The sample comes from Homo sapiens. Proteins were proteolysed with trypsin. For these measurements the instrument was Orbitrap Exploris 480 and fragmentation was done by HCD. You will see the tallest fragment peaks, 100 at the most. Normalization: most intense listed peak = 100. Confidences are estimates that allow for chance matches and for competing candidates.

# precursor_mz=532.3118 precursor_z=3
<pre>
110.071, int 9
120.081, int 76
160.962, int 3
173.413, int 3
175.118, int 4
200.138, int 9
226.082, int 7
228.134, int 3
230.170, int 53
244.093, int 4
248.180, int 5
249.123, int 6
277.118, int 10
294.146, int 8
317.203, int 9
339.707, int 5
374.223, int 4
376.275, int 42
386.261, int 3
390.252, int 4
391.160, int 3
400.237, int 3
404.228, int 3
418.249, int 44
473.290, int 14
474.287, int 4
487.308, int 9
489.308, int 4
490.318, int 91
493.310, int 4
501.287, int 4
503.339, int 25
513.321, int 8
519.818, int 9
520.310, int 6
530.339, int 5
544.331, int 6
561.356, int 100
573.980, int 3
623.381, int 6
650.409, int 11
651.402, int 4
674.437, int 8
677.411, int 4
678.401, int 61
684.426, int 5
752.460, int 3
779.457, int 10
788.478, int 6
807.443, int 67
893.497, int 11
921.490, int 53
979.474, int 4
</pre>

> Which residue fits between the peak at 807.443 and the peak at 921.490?
The gap comes to 114.047. The residue that fits is asparagine (N), residue mass 114.043.

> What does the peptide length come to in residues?
Residues: 10.

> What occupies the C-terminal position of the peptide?
Lysine (K)

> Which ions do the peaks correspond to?
376.275: y1
490.318: y2
561.356: y3
674.437: y4
788.478: y5
317.203: b1
418.249: b2
678.401: b4
807.443: b5
921.490: b6
473.290: y2-NH3
544.331: y3-NH3
400.237: b2-H2O
513.321: b3-H2O
390.252: a2
503.339: a3
650.409: a4
893.497: a6
200.138: internal NL-CO
226.082: internal EN-H2O
228.134: internal NL
244.093: internal EN
249.123: internal FE-CO
277.118: internal FE
391.160: internal FEN
120.081: F immonium
230.170: cleaved tag

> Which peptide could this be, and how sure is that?
#1 (+229.16)-STIFENLANK(+229.16) | 99%

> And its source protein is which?
Serotransferrin (TF, P02787), residues 227 to 236.

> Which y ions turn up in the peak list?
y1, y2, y3, y4 and y5.